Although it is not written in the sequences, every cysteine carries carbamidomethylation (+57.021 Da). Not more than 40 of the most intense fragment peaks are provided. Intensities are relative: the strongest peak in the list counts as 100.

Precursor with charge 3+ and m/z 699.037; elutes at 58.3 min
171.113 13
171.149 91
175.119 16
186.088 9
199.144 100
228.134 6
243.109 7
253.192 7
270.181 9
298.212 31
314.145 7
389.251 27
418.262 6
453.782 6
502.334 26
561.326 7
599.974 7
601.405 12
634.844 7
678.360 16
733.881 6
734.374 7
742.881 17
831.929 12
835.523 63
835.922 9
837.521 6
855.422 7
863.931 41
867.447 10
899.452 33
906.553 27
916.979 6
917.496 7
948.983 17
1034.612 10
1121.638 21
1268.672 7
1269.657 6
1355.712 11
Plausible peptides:
  VVVAGGQESM(+15.99)SQAPHVITLR (0.99)
Mods: oxidation on M10
Bond coverage: 14 of 19
Protein match: Thiolase N-terminal domain-containing protein (RvY_15410-1, A0A1D1VUU0)
Organism: Ramazzottius varieornatus
Measured neutral mass: 2094.089 Da
Fragment matches: 175.12 [y1] | 389.25 [y3] | 502.33 [y4] | 601.41 [y5] | 835.52 [y7] | 418.26 [y7++] | 906.55 [y8] | 453.78 [y8++] | 1034.61 [y9] | 1121.64 [y10] | 561.33 [y10++] | 1268.67 [y11] | 634.84 [y11++] | 1355.71 [y12] | 678.36 [y12++] | 742.88 [y13++] | 863.93 [y16++] | 899.45 [y17++] | 948.98 [y18++] | 199.14 [b2] | 298.21 [b3] | 733.88 [y13-H2O++] | 734.37 [y13-NH3++] | 831.93 [y16-CH4SO++] | 855.42 [y16-NH3++] | 867.45 [y17-CH4SO++] | 916.98 [y18-CH4SO++] | 171.15 [a2] | 171.11 [int. VA] | 186.09 [int. GQ] | 228.13 [int. VAG] | 243.11 [int. GGQ] | 270.18 [int. VVA] | 314.15 [int. AGGQ]

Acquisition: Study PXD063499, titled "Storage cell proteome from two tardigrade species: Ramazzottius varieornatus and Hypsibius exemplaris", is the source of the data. Species listed for the study: Ramazzottius varieornatus and Hypsibius exemplaris. Recorded for this sample: material: storage cells; treatment: starved 48 h. The digestion used trypsin. Data were collected with HCD fragmentation on Orbitrap Exploris 480.